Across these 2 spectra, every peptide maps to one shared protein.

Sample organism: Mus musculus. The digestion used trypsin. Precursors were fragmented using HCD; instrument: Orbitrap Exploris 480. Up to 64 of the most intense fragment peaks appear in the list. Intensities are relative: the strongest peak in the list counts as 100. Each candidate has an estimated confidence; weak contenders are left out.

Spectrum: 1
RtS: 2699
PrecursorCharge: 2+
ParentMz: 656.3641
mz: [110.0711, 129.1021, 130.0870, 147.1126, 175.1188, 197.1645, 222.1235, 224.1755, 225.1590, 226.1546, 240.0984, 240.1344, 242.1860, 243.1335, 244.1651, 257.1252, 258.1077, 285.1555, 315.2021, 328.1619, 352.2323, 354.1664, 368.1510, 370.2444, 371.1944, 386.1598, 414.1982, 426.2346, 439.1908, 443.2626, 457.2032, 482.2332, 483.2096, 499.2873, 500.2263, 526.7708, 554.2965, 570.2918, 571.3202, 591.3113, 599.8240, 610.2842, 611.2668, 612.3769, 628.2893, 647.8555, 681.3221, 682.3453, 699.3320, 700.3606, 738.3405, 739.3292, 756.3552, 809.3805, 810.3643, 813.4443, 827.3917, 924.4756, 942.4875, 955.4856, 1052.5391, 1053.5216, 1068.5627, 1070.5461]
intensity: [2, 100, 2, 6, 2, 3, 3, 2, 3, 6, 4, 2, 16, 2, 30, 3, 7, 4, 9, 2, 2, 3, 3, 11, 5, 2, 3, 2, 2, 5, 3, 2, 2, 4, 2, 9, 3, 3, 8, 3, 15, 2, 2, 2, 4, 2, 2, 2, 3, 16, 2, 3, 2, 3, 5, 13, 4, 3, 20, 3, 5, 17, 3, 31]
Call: LKQEIEQQAPK
Estimated confidence: 99%
Peaks accounted for:
- 129.1021: y1-H2O
- 130.0870: y1-NH3
- 147.1126: y1
- 224.1755: b2-H2O
- 225.1590: b2-NH3
- 226.1546: y2-H2O
- 240.0984: int QE-H2O
- 242.1860: b2
- 243.1335: int EI
- 244.1651: y2
- 257.1252: int QQ
- 258.1077: int QE
- 315.2021: y3
- 328.1619: int QQA
- 352.2323: b3-H2O
- 370.2444: b3
- 371.1944: int QEI
- 426.2346: y4-NH3
- 443.2626: y4
- 457.2032: int EQQA
- 499.2873: b4
- 526.7708: y9-H2O(2+)
- 554.2965: y5-NH3
- 571.3202: y5
- 591.3113: y10-NH3(2+)
- 599.8240: y10(2+)
- 612.3769: b5
- 647.8555: parent-NH3(2+)
- 682.3453: y6-H2O
- 700.3606: y6
- 813.4443: y7
- 924.4756: y8-H2O
- 942.4875: y8
- 1052.5391: y9-H2O
- 1053.5216: y9-NH3
- 1068.5627: b9
- 1070.5461: y9

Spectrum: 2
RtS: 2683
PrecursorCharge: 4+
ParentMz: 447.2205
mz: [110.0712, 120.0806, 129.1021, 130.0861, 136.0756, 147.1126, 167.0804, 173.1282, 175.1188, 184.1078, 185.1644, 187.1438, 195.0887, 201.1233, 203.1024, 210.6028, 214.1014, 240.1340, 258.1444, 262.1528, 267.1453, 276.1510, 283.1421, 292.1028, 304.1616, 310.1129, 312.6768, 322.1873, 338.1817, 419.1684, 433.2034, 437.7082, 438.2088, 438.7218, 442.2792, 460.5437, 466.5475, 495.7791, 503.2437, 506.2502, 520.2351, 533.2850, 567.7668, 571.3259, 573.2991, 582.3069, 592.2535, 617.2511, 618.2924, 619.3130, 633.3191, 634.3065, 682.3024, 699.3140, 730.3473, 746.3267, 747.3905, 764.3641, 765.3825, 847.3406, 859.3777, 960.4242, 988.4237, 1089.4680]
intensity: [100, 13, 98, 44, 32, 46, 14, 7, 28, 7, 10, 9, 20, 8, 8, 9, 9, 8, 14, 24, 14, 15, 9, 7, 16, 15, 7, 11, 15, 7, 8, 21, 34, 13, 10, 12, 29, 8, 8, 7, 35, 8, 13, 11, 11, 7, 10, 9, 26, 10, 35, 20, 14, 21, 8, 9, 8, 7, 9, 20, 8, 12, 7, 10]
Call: HGDKLTEEERSDLEK
Estimated confidence: 99%
Peaks accounted for:
- 110.0712: imm. H
- 129.1021: y1-H2O
- 130.0861: y1-NH3
- 147.1126: y1
- 195.0887: b2
- 210.6028: b4-H2O(2+)
- 258.1444: y2-H2O
- 267.1453: b5-H2O(2+)
- 276.1510: y2
- 292.1028: b3-H2O
- 310.1129: b3
- 438.2088: b4
- 438.7218: y7(2+)
- 466.5475: b12(3+)
- 503.2437: y8(2+)
- 520.2351: b9(2+)
- 533.2850: b5-H2O
- 567.7668: y9(2+)
- 618.2924: y10(2+)
- 699.3140: b12(2+)
- 747.3905: y6
- 764.3641: b7-NH3

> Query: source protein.
Dystonin (Dst, Q91ZU6).